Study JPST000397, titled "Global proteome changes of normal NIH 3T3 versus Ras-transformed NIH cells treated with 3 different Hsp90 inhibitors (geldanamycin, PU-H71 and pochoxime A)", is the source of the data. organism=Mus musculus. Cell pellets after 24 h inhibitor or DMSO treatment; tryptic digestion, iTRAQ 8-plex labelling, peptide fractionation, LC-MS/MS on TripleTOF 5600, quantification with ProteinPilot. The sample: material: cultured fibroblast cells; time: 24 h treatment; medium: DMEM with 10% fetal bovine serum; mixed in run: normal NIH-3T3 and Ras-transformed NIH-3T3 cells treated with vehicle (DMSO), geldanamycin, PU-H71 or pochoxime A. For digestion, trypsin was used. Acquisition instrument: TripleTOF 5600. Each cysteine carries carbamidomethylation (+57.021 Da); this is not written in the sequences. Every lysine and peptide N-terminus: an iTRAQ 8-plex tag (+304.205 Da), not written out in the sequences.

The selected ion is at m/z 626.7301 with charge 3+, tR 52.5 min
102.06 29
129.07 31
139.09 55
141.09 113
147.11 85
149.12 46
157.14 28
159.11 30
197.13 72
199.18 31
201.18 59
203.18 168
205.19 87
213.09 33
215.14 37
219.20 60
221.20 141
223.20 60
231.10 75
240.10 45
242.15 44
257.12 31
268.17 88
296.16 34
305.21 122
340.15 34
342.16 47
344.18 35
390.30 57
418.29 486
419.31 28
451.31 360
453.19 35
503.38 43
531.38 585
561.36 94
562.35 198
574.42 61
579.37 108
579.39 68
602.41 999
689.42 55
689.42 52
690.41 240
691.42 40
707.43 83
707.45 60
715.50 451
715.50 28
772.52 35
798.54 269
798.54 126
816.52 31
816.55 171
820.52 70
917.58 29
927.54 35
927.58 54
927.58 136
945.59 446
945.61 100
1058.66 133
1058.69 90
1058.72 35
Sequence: LLAITELLQQK (0.99)
Calculated mass: 1877.1811 Da; Precursor mass error: -6.7 ppm; Matched intensity: 60%; Bond coverage: 10 of 10; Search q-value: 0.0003; Protein's organism: Mus musculus; Stretches of unproven order: none
Annotated peaks:
102.06 29 ?
129.07 31 ?
139.09 55 ?
141.09 113 ?
147.11 85 ?
149.12 46 ?
157.14 28 ?
159.11 30 ?
197.13 72 ?
199.18 31 ?
201.18 59 ?
203.18 168 ?
205.19 87 ?
213.09 33 ?
215.14 37 ?
219.20 60 ?
221.20 141 ?
223.20 60 ?
231.10 75 ?
240.10 45 ?
242.15 44 ?
257.12 31 QQ internal
268.17 88 ?
296.16 34 ?
305.21 122 whole tag
340.15 34 ?
342.16 47 ?
344.18 35 ?
390.30 57 a1
418.29 486 b1
419.31 28 ?
451.31 360 y1
453.19 35 ?
503.38 43 a2
531.38 585 b2
561.36 94 y2-H2O
562.35 198 y2-NH3
574.42 61 a3
579.37 108 y2
579.39 68 ?
602.41 999 b3
689.42 55 ?
689.42 52 y3-H2O
690.41 240 y3-NH3
691.42 40 ?
707.43 83 y3
707.45 60 ?
715.50 451 ?
715.50 28 b4
772.52 35 ?
798.54 269 ?
798.54 126 b5-H2O
816.52 31 ?
816.55 171 b5
820.52 70 y4
917.58 29 ?
927.54 35 ?
927.58 54 b6-H2O
927.58 136 ?
945.59 446 b6
945.61 100 ?
1058.66 133 b7
1058.69 90 ?
1058.72 35 ?